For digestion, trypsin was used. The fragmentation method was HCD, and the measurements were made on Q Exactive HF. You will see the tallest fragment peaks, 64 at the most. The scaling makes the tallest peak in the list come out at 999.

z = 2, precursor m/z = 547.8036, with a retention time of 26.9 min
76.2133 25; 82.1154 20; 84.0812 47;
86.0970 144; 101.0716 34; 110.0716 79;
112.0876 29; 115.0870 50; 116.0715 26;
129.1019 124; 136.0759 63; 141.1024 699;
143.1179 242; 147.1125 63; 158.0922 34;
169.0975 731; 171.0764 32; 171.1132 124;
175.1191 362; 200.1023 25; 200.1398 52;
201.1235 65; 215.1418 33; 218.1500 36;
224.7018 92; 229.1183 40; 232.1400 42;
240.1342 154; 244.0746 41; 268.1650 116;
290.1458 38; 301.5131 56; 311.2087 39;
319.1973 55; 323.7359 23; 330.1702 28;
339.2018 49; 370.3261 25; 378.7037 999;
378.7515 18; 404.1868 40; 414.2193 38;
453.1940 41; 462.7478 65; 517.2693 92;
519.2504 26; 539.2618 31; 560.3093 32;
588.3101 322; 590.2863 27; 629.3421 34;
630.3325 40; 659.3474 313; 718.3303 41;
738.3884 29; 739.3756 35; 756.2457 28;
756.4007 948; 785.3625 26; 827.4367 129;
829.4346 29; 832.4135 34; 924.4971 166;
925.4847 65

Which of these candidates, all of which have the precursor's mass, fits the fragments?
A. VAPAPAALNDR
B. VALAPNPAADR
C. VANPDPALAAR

Chosen: A (VAPAPAALNDR). How many b and y ions does each candidate match? 15 for A, 5 for B and 4 for C.

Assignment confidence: 0.99
Fragment assignments: 86.0970 (L/I immonium), 112.0876 (R-NH3 immonium), 141.1024 (internal-AP-CO), 143.1179 (a2), 158.0922 (y1-NH3), 169.0975 (internal-AP), 171.1132 (b2), 175.1191 (y1), 240.1342 (internal-APA), 268.1650 (b3), 290.1458 (y2), 311.2087 (a4), 339.2018 (b4), 378.7037 (y7++), 404.1868 (y3), 414.2193 (y8++), 462.7478 (y9++), 517.2693 (y4), 588.3101 (y5), 659.3474 (y6), 738.3884 (y7-H2O), 739.3756 (y7-NH3), 756.4007 (y7), 827.4367 (y8), 924.4971 (y9)